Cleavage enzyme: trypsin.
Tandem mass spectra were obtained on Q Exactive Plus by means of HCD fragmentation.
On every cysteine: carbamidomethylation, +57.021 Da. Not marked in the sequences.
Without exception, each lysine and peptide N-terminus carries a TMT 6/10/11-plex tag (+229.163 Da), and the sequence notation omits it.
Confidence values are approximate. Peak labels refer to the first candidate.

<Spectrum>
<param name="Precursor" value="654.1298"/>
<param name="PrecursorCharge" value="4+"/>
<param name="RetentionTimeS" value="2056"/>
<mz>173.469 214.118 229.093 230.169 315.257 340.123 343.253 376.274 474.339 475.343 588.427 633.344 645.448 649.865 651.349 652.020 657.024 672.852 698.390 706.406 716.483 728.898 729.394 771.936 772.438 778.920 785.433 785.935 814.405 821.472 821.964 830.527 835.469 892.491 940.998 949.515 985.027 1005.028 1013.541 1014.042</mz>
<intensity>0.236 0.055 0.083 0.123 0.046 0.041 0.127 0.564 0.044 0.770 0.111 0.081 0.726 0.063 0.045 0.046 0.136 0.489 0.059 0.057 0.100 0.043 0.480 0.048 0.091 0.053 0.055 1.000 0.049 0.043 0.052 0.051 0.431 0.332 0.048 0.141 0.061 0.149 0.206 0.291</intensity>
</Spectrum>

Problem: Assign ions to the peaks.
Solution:
y1 +K 376.274
y2 +V 475.343
y3 +L 588.427
y4 +G 645.448
y5 +A 716.483
y6 +N 830.527
b1 +L 343.253
b4 +PEE 698.390
b9²⁺ 672.852
b10²⁺ +I 729.394
b11²⁺ +L 785.935
b12²⁺ +V 835.469
b13²⁺ +N 892.491
b14²⁺ +N 949.515
b15²⁺ +A 985.027
b16²⁺ +G 1013.541
b14-NH3²⁺ 940.998
b16-NH3²⁺ 1005.028
a1 315.257
internal VN 214.118
internal NN 229.093
whole tag 230.169
b16²⁺ iso1 1014.042

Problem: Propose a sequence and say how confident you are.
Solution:
1. LPEEFRDIDILVNNAGLVK (confidence 99%)

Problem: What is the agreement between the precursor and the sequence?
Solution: The deviation from the calculated m/z of 654.1309 is -1.6 ppm.

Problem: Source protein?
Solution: Major facilitator superfamily (MFS) profile domain-containing protein (CTHT_0033850, G0S5W4, Chaetomium thermophilum), residues 552 to 570.